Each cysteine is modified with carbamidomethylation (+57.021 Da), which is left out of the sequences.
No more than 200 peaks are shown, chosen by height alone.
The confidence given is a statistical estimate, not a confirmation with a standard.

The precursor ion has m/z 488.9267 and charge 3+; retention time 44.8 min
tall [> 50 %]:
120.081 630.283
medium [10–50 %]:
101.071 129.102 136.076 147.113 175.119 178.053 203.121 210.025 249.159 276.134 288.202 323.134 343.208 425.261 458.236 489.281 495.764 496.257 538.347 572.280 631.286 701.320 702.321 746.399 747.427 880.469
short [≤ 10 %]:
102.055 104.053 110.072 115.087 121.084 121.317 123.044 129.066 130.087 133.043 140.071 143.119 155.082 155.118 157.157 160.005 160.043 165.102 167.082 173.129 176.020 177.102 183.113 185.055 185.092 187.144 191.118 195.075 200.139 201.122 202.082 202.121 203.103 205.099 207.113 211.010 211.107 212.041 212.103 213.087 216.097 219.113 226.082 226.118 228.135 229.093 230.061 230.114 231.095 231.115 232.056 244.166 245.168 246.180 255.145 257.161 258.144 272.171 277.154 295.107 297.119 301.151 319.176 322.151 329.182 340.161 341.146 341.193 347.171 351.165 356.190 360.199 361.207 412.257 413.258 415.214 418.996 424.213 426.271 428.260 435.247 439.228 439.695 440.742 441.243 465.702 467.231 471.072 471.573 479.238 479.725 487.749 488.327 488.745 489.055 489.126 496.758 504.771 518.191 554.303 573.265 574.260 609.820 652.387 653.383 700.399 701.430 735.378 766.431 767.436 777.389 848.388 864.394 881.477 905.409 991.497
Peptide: QTQVQNNNLHIR
Certainty: confident, 99%
Competing matches: n/a
Modifications: none; Monoisotopic mass: 1463.7593 Da; Share of listed intensity explained: 21%; Bond coverage: 10 of 11; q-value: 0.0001; Organism: Drosophila melanogaster; Order not fixed by the main ion series: Q1-T2
Fragment annotation:
101.071,a1
110.072,imm(H)
175.119,y1
202.121,a2
212.103,b2-H2O
213.087,b2-NH3
230.114,b2
288.202,y2
329.182,internal TQV
340.161,b3-H2O
341.146,b3-NH3
356.190,internal QVQ
425.261,y3
439.228,b4-H2O
440.742,y7^2+
441.243,y7^2+ M+1
479.238,internal NNLH
496.257,y8-NH3^2+
496.758,y8-NH3^2+ M+1
504.771,y8^2+
538.347,y4
554.303,y9^2+
609.820,y10-NH3^2+
652.387,y5
766.431,y6
767.436,y6 M+1
880.469,y7
881.477,y7 M+1
991.497,y8-NH3

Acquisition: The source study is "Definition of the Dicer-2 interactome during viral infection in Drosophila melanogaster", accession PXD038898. The biological material was derived from Drosophila melanogaster. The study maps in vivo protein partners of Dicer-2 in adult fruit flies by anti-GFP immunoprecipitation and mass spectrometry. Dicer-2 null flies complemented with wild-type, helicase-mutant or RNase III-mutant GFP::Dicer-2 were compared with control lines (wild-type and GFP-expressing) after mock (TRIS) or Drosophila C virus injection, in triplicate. The protein sample was treated with trypsin for digestion. Mass spectrometer used: Q Exactive.